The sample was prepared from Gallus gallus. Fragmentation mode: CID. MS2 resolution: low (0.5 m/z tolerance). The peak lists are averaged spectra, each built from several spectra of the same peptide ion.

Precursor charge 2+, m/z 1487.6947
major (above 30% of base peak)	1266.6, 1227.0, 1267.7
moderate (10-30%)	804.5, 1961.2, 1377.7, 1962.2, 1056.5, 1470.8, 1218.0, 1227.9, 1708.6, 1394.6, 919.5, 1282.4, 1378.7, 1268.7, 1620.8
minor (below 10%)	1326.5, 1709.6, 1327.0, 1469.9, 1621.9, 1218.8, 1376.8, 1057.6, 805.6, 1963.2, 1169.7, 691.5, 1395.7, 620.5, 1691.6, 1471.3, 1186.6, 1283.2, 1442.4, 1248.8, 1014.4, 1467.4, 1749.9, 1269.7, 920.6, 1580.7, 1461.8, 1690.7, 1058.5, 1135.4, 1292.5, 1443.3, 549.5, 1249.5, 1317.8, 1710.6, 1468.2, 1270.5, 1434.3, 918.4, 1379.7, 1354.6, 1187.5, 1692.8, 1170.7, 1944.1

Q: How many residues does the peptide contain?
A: 26 residues in total.

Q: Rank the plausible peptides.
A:
- YC[Carbamidomethyl]AQPSFC[Carbamidomethyl]PNELLQPLHDLAAEASSR, 99%

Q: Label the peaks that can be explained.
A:
y12 1266.6
y22++ 1227.0
y12 iso1 1267.7
y8 804.5
y18 1961.2
y13-NH3 1377.7
y18 iso1 1962.2
y10 1056.5
b14 1708.6
y13 1394.6
y9 919.5
y13-NH3 iso1 1378.7
y15 1620.8
a11 1326.5
b14 iso1 1709.6
y15 iso1 1621.9
y13-H2O 1376.8
y10 iso1 1057.6
y8 iso1 805.6
y11 1169.7
y7 691.5
y13 iso1 1395.7
b14-NH3 1691.6
b8 1014.4
b12 1467.4
y16 1749.9
y9 iso1 920.6
b13 1580.7
b14-H2O 1690.7
y12-NH3 1249.5
b11 1354.6
y11 iso1 1170.7
y18-NH3 1944.1

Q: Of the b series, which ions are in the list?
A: b8, b11, b12, b13 and b14.

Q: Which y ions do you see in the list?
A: y7, y8, y9, y10, y11, y12, y13, y15, y16, y18 and y22.

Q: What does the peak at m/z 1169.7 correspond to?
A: The peak at m/z 1169.7 is assigned to y11, which represents the last 11 residues (LHDLAAEASSR), charge 1+.